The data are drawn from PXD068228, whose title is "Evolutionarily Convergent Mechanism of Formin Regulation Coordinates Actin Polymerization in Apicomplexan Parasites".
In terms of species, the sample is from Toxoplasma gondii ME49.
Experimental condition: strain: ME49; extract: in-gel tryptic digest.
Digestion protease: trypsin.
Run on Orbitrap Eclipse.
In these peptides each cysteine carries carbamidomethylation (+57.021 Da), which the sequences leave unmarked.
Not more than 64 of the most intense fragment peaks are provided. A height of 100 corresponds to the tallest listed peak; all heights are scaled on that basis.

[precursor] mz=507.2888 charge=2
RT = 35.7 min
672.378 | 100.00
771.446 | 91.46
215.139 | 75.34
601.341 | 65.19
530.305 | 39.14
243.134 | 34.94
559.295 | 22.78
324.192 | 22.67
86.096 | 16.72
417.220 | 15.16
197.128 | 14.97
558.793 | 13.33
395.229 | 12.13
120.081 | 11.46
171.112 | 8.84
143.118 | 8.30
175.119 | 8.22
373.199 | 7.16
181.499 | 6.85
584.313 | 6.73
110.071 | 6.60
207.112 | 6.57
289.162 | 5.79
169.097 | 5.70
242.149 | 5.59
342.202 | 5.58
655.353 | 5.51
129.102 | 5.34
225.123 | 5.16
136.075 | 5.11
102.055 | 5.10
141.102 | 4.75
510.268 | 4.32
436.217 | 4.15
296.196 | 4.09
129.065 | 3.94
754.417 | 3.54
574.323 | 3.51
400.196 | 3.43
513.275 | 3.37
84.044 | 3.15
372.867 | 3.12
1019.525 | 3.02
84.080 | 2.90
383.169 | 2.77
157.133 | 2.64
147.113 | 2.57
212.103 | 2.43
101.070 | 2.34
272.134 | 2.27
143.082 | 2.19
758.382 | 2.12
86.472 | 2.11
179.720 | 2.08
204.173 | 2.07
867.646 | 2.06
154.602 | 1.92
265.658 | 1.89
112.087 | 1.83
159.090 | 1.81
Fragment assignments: 175.119 = y1 +R, 289.162 = y2 +N, 417.220 = y3 +Q, 530.305 = y4 +L, 265.658 = y4^2, 601.341 = y5 +A, 672.378 = y6 +A, 771.446 = y7 +V, 243.134 = b2 +EI, 342.202 = b3 +V, 272.134 = y2-NH3, 400.196 = y3-NH3, 513.275 = y4-NH3, 584.313 = y5-NH3, 655.353 = y6-NH3, 754.417 = y7-NH3, 225.123 = b2-H2O, 324.192 = b3-H2O, 395.229 = b4-H2O, 102.055 = a1, 215.139 = a2, 143.082 = internal AA, 143.118 = internal VA-CO, 171.112 = internal VA, 242.149 = internal LQ, 84.044 = immonium E-H2O, 86.096 = immonium L/I, 101.070 = immonium Q, 112.087 = immonium R-NH3
Matches: {"EIVAALQNR": "high"}
PTMs: none; Formula: C43H76N14O14; Precursor error: -3.4 ppm; Intensity explained: 77%; Bonds covered: 7 of 8; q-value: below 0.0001; Protein match: ATP synthase F1, delta subunit protein (TGME49_284540, A0A125YKG0); Position in protein: 195-203; Organism: Toxoplasma gondii